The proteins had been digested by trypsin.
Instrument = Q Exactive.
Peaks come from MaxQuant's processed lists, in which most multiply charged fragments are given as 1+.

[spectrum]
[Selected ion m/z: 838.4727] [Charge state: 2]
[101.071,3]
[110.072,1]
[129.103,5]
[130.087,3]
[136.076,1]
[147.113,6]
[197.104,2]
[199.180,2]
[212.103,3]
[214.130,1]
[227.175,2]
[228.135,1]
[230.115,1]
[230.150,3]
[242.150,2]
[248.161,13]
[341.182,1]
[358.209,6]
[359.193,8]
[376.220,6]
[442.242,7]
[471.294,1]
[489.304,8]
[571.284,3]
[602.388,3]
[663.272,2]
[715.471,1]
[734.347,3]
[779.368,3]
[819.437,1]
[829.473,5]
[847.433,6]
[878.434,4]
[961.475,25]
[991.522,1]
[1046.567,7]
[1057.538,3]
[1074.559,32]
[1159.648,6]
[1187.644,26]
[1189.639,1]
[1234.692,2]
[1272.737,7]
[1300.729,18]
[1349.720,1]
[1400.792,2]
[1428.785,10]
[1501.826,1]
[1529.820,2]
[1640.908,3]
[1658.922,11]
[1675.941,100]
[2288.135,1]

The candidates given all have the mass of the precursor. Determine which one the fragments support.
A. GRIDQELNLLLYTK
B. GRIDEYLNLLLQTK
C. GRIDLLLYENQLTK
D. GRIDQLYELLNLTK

Option B.

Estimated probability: 0.99
Ion assignments:
101.07	immonium Q
129.10	y1-H2O
130.09	y1-NH3
136.08	immonium Y
147.11	y1
197.10	b2-NH3
199.18	LL-CO internal
212.10	QT-H2O internal
214.13	b2
227.18	LL internal
228.14	LN internal
230.12	QT internal
230.15	y2-H2O
242.15	LQ internal
248.16	y2
358.21	y3-H2O
359.19	y3-NH3
376.22	y3
442.24	b4
471.29	y4-H2O
489.30	y4
571.28	b5
602.39	y5
715.47	y6
734.35	b6
819.44	a7
829.47	p-H2O(2+)
847.43	b7
961.48	b8
1046.57	a9
1057.54	b9-NH3
1074.56	b9
1159.65	a10
1187.64	b10
1272.74	a11
1300.73	b11
1400.79	a12
1428.79	b12
1675.94	p